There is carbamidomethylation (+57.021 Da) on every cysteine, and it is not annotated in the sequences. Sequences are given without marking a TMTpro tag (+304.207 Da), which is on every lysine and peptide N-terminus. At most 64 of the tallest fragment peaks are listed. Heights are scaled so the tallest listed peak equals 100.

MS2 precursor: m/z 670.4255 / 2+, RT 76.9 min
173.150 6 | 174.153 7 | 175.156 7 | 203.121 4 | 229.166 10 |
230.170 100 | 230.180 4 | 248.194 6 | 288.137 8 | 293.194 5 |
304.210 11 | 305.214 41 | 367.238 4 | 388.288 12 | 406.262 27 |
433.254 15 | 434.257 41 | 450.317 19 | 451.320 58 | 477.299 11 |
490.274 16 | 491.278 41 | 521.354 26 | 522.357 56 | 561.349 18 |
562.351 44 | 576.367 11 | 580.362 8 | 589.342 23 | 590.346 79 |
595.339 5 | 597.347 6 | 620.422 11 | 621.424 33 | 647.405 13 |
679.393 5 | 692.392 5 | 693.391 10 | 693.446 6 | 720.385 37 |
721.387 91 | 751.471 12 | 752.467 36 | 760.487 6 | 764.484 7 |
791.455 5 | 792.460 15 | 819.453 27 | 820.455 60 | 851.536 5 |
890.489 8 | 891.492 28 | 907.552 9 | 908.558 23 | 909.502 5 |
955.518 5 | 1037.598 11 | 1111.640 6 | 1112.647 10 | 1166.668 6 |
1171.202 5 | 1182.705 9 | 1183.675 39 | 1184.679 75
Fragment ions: 305.21 = intact tag | 406.26 = b1 | 451.32 = y1 | 477.30 = b2 | 562.35 = y2-H2O | 576.37 = b3 | 580.36 = y2 | 647.41 = b4 | 693.45 = y3 | 760.49 = b5 | 764.48 = y4
Top hit: TAVAIEK
Certainty: probable, 90%
Alternatives: -
Mods: only the fixed ones
Monoisotopic mass: 1338.8368 Da
Precursor error: -0.3 ppm
Share of listed intensity explained: 17%
Bonds covered: 6 of 6
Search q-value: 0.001
Source protein: Protein Niban 1 (NIBAN1, Q9BZQ8)
Organism: Homo sapiens
Residues the ladder does not order: none
Probable co-eluting peptide: EGVMVAK [z=2] - 491.28 = b2 | 522.36 = y2 | 590.35 = b3 | 621.42 = y3 | 721.39 = b4 | 752.47 = y4 | 820.46 = b5 | 851.54 = y5 | 891.49 = b6 | 908.56 = y6

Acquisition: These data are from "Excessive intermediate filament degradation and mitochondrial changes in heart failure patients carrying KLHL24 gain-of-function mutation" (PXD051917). The sample was prepared from Homo sapiens. Digestion: trypsin. How were the spectra acquired? On Orbitrap Exploris 480, using HCD.